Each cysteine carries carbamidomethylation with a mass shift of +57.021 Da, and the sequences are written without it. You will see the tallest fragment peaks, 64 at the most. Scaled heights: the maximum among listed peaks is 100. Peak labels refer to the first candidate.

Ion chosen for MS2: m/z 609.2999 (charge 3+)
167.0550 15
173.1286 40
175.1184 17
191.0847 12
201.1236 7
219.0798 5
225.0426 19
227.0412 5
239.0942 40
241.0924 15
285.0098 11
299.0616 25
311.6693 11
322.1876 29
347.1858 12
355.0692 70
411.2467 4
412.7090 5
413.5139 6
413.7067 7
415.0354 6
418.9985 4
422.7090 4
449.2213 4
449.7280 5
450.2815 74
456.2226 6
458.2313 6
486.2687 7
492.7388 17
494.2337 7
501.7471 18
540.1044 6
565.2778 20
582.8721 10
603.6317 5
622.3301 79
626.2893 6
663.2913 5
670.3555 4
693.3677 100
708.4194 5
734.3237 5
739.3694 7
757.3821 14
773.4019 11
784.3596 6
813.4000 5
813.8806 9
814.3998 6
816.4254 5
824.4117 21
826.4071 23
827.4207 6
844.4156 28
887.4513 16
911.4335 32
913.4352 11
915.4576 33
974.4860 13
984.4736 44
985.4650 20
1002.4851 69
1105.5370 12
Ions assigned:
ion	m/z
y3	450.2815
y5	622.3301
y5 2+	311.6693
y6	693.3677
y6 2+	347.1858
y7	824.4117
y7 2+	412.7090
y8	911.4335
y8 2+	456.2226
y15 2+	813.4000
b2	201.1236
b4	486.2687
b6	670.3555
b7	757.3821
b8	844.4156
b8 2+	422.7090
b9	915.4576
b9 2+	458.2313
b10	1002.4851
b10 2+	501.7471
b7-H2O	739.3694
b8-H2O	826.4071
b8-H2O 2+	413.7067
b9-H2O 2+	449.2213
b10-H2O	984.4736
b10-NH3	985.4650
b10-H2O 2+	492.7388
a2	173.1286
a8	816.4254
a10	974.4860
parent-NH3 3+	603.6317
internal SM-CO	191.0847
internal SM	219.0798
Match: SLERPSSSASMAGDFRK - confident
Modified residues: none
Monoisotopic mass: 1824.8788 Da
Precursor mass error: -0.5 ppm
Cleavages seen: 10 of 16
Species: Mus musculus
Observed mass: 1824.878 Da
Stretches of unproven order: S1-L2, E3-R4, P5-S6, G13-D14, F15-K17

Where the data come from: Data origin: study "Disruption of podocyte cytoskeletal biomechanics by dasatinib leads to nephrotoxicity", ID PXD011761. Source organism: Mus musculus. Conditions of this sample: strain: conditionally immortalized mouse podocyte line; material: differentiated podocytes (cultured cells); treatment: dasatinib; dose: 2 µM; time: 1 h treatment; extract: phosphotyrosine immunoprecipitation, in-gel trypsin digest. Protease for the digest: trypsin. Spectra were acquired on Q Exactive.